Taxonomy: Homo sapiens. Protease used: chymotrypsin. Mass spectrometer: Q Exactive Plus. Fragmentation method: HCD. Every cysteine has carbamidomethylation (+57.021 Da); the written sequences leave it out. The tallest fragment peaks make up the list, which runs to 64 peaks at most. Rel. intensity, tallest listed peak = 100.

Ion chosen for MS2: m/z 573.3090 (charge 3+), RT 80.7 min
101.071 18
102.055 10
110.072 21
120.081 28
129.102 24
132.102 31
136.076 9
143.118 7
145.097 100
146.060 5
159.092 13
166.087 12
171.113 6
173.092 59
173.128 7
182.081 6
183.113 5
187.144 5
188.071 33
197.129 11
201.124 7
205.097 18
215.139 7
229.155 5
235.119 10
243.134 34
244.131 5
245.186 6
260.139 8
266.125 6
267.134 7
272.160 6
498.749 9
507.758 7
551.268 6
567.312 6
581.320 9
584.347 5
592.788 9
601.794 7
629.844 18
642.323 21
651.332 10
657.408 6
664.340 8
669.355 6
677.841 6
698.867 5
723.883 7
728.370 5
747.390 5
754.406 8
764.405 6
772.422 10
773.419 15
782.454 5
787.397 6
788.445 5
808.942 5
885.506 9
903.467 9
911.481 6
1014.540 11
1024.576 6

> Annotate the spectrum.
m/z 102.06: immonium E
m/z 110.07: immonium H
m/z 132.10: y1
m/z 143.12: int. AV-CO
m/z 145.10: a2
m/z 171.11: int. AV
m/z 173.09: b2
m/z 173.13: int. VT-CO
m/z 183.11: int. VT-H2O
m/z 187.14: int. TI-CO
m/z 197.13: int. TI-H2O
m/z 201.12: int. VT
m/z 215.14: int. TI
m/z 235.12: int. PH
m/z 243.13: int. IE
m/z 245.19: y2
m/z 272.16: b3
m/z 567.31: precursor-H2O³⁺
m/z 581.32: y10²⁺
m/z 629.84: y11²⁺
m/z 669.36: y6
m/z 677.84: b13-H2O²⁺
m/z 723.88: y13²⁺
m/z 728.37: b14-H2O²⁺
m/z 764.41: y14-H2O²⁺
m/z 773.42: y14²⁺
m/z 782.45: y7
m/z 808.94: y15²⁺
m/z 911.48: y8
m/z 1024.58: y9

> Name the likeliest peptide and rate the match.
TAVTSPHIEIHEGTIL
Confidence: 99%
Runners-up: none found

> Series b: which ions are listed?
b2 and b3.